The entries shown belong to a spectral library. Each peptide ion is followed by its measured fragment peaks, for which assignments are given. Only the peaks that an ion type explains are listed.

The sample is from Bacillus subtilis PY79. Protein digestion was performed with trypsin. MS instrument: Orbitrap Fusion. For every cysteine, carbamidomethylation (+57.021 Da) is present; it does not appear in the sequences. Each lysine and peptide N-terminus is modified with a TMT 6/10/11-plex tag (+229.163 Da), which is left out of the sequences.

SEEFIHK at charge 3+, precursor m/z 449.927
102.055	5	Imm-E
110.072	36	Imm-H
120.081	31	Imm-F
230.171	59	intact tag
289.208	2	a1
317.203	7	b1
358.266	3	y1-18
359.250	2	y1-17
376.277	84	y1
418.251	9	a2
446.246	32	b2
495.326	6	y2-18
513.336	87	y2
547.295	29	a3
575.289	100	b3
626.421	4	y3
694.363	34	a4
722.358	53	b4
807.448	5	a5
835.443	8	b5
Match confidence: confident, 99%

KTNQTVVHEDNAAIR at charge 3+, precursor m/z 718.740
110.071	21	Imm-H
175.119	24	y1
230.171	20	intact tag
237.135	6	int(VH)
267.109	5	int(HE)
271.177	5	y2-17
382.137	4	int(HED)
430.278	4	y4
527.296	6	y5-17
544.322	49	y5
559.434	6	a1
587.430	9	b1
659.349	23	y6
660.482	4	a2
688.478	6	b2
770.382	4	y7-18
774.530	7	a3
788.393	37	y7
802.521	24	b3
902.584	49	a4
908.428	5	y8-17
925.452	71	y8
930.579	57	b4
1003.633	55	a5
1013.625	28	b5-18
1024.520	34	y9
1031.628	100	b5
1102.702	32	a6
1112.696	12	b6-18
1123.589	16	y10
1130.698	75	b6
1224.638	8	y11
1229.764	55	b7
1366.820	8	b8
1610.890	26	b10
1707.922	7	b11-17
1724.938	7	b11
2154.208	72	p
Match confidence: confident, 99%

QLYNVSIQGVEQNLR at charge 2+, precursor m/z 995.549
101.071	4	Imm-Q
136.076	9	Imm-Y
175.119	24	y1
230.171	100	intact tag
240.099	5	int(EQ-18)
243.110	4	int(QN)
258.109	4	int(EQ)
288.203	5	y2
330.234	27	a1
358.230	73	b1
385.219	6	y3-17
402.247	4	y3
443.319	9	a2
471.314	36	b2
513.277	4	y4-17
530.306	20	y4
606.383	9	a3
634.378	25	b3
659.350	6	y5
720.428	7	a4
748.421	38	b4
815.440	11	y7
819.495	6	a5
847.490	17	b5
916.511	9	b6-18
926.469	4	y8-17
934.523	21	b6
943.501	7	y8
987.038	4	p-17^2
1029.593	6	b7-18
1047.606	6	b7
1056.584	8	y9
1143.613	27	y10
1175.673	6	b8
1232.693	5	b9
1242.684	11	y11
1356.727	14	y12
1519.787	10	y13
1632.868	5	y14
Match confidence: confident, 99%

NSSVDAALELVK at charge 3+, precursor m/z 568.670
102.055	3	Imm-E
157.134	3	int(AL-28)
185.129	2	int(AL)
187.072	2	int(DA)
215.103	3	int(VD)
215.140	6	int(LE-28)
230.171	21	intact tag
243.135	9	int(LE)
344.214	3	b1
359.250	1	y1-17
376.277	65	y1
431.247	4	b2
475.346	61	y2
500.268	4	b3-18
518.279	13	b3
588.430	37	y3
589.353	3	a4
599.336	7	b4-18
617.348	14	b4
699.462	6	y4-18
714.364	4	b5-18
717.473	26	y4
732.375	91	b5
775.417	4	a6
785.401	3	b6-18
803.412	83	b6
830.557	6	y5
846.454	10	a7
856.437	4	b7-18
874.449	100	b7
959.539	2	a8
987.532	11	b8
1088.579	1	a9
1116.576	11	b9
Match confidence: confident, 99%

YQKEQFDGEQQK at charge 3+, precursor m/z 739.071
230.171	100	intact tag
365.240	6	a1
376.277	36	y1
393.235	13	b1
504.337	11	y2
521.294	6	b2
615.369	6	y3-17
632.395	9	y3
761.436	4	y4
818.460	66	y5
878.554	4	b3
933.486	20	y6
979.600	11	a4
1007.583	20	b4
1080.558	10	y7
1107.659	18	a5
1135.648	24	b5
1191.596	5	y8-17
1254.721	14	a6
1282.722	11	b6
1583.812	5	b9
Match confidence: confident, 99%

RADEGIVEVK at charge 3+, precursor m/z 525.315
102.055	3	Imm-E
201.124	6	int(VE-28)
229.119	5	int(VE)
230.171	23	intact tag
376.277	48	y1
386.271	4	b1
429.314	3	a2
437.288	4	y6^2
475.346	40	y2
555.311	9	b3-17
572.337	68	b3
586.379	10	y3-18
604.389	47	y3
673.385	8	a4
684.355	6	b4-17
701.381	19	b4
703.458	29	y4
730.407	8	a5
741.376	25	b5-17
758.403	66	b5
843.492	100	a6
854.460	11	b6-17
871.487	51	b6
873.564	5	y6
942.561	18	a7
953.530	3	b7-17
970.556	23	b7
1002.608	7	y7
1071.603	14	a8
1082.575	2	b8-17
1099.599	44	b8
1198.664	6	b9
1573.934	66	p
Match confidence: confident, 99%